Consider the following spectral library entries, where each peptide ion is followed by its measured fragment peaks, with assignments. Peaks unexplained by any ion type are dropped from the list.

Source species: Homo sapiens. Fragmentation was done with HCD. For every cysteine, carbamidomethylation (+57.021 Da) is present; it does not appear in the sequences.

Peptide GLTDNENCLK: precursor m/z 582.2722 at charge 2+
102.055 3 = Imm-E
129.102 33 = y1-H2O
130.087 12 = y1-NH3
143.118 100 = a2
147.113 23 = y1
171.113 32 = b2
189.087 9 = int TD-CO
199.072 3 = int TD-H2O
217.082 12 = int TD
226.083 3 = int NE-H2O
244.094 3 = int NE
254.149 3 = b3-H2O
260.197 9 = y2
272.160 6 = b3
358.136 2 = int NEN
369.176 2 = b4-H2O
420.227 14 = y3
488.215 4 = y8-H2O(2+)
517.247 3 = y4-NH3
518.168 3 = int NENC
534.270 25 = y4
544.756 3 = y9-H2O(2+)
573.263 9 = precursor-H2O(2+)
613.247 2 = b6-NH3
645.301 6 = y5-H2O
663.312 20 = y5
760.327 11 = y6-NH3
777.356 54 = y6
875.356 7 = y7-NH3
892.383 50 = y7
975.419 3 = y8-H2O
976.405 7 = y8-NH3
993.430 63 = y8
Confidence: 0.99

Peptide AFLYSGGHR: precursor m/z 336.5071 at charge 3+
110.071 2 = Imm-H
120.081 77 = Imm-F
136.076 45 = Imm-Y
175.119 13 = y1
191.118 69 = a2
219.113 16 = b2
223.108 6 = int YS-CO
233.165 12 = int FL-CO
248.124 3 = y5-H2O(2+)
249.160 47 = int LY-CO
251.103 5 = int YS
261.160 6 = int FL
277.155 10 = int LY
312.177 1 = y2
338.663 3 = y6(2+)
369.200 3 = y3
395.203 1 = y7(2+)
426.221 23 = y4
495.243 5 = y5-H2O
496.231 2 = y5-NH3
513.254 100 = y5
658.306 3 = y6-H2O
676.316 28 = y6
Confidence: 0.99

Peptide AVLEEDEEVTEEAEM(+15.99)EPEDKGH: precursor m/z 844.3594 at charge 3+
102.055 13 = Imm-E
110.071 19 = Imm-H
143.118 100 = a2
156.076 23 = y1
171.112 68 = b2
183.113 4 = int VT-H2O
185.164 5 = int VL-CO
201.087 6 = int EA
201.123 5 = int VT
203.102 4 = int TE-CO
213.100 15 = y2
213.159 4 = int VL
215.139 31 = int LE-CO
217.081 6 = int ED-CO
227.066 7 = int ED-H2O
227.101 5 = int EP
229.118 4 = int EV
231.097 12 = int TE
241.081 18 = int EE-H2O
243.133 33 = int LE
245.076 22 = int ED
259.093 19 = int EE
277.085 4 = int EM(+15.99)
284.196 14 = b3
312.118 3 = int EEA-H2O
330.128 3 = int EEA
340.149 4 = int EEV-H2O
341.192 18 = y3
342.128 10 = int PED
356.108 24 = int EED-H2O
358.159 4 = int EEV
360.139 6 = int TEE
372.176 6 = int LEE
374.118 29 = int EED
413.241 3 = b4
431.176 2 = int TEEA
456.220 11 = y4
470.225 14 = int PEDK
473.185 5 = int DEEV
487.206 4 = int LEED
503.159 10 = int EEDE
527.245 7 = int PEDKG
664.304 4 = y6-H2O
682.314 53 = y6
759.303 6 = y13(2+)
793.347 8 = y7-H2O
811.352 7 = y7
894.394 7 = y8-CH4SO
958.390 8 = y8
1023.431 4 = y9-CH4SO
1069.413 3 = y9-H2O
1087.432 6 = y9
1094.474 6 = y10-CH4SO
1158.470 7 = y10
1223.512 4 = y11-CH4SO
1287.506 5 = y11
1416.564 3 = y12
1453.606 6 = y13-CH4SO
1517.597 8 = y13
Confidence: 0.99